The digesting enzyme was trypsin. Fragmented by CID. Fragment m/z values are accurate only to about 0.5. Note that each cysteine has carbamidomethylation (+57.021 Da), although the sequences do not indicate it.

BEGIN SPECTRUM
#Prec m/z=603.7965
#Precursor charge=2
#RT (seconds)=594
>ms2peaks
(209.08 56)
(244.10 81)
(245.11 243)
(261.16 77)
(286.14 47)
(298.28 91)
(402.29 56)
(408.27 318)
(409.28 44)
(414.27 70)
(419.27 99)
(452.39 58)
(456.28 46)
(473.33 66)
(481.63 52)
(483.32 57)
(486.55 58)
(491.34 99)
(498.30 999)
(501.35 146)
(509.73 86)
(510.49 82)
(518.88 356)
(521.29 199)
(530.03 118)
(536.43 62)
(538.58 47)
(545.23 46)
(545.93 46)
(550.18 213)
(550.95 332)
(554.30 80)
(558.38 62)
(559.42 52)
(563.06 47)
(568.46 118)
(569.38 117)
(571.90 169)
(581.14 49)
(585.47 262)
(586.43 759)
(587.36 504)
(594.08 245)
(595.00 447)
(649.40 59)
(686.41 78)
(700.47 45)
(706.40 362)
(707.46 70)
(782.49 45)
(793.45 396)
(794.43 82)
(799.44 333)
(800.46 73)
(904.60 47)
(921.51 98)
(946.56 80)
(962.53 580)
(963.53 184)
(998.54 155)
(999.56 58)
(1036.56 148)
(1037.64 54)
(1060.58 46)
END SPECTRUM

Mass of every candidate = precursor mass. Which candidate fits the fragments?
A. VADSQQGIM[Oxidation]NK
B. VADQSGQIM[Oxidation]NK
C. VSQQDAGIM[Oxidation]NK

B, that is, VADQSGQIM[Oxidation]NK. Ion matches (b and y): 14 for A, 18 for B and 11 for C.

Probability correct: 99%
Peaks accounted for:
y2-NH3 244.10
y2 261.16
b3 286.14
y3 408.27
y3 isotope 409.28
b4 414.27
a5 473.33
b5-H2O 483.32
b5 501.35
y9 2+ 518.88
y4 521.29
y10 2+ 554.30
b6 558.38
p-H2O 2+ 595.00
y5 649.40
b7 686.41
y6 706.40
y6 isotope 707.46
b8-NH3 782.49
y7 793.45
y7 isotope 794.43
b8 799.44
b8 isotope 800.46
y8 921.51
b9 946.56
y9 1036.56
y9 isotope 1037.64
b10 1060.58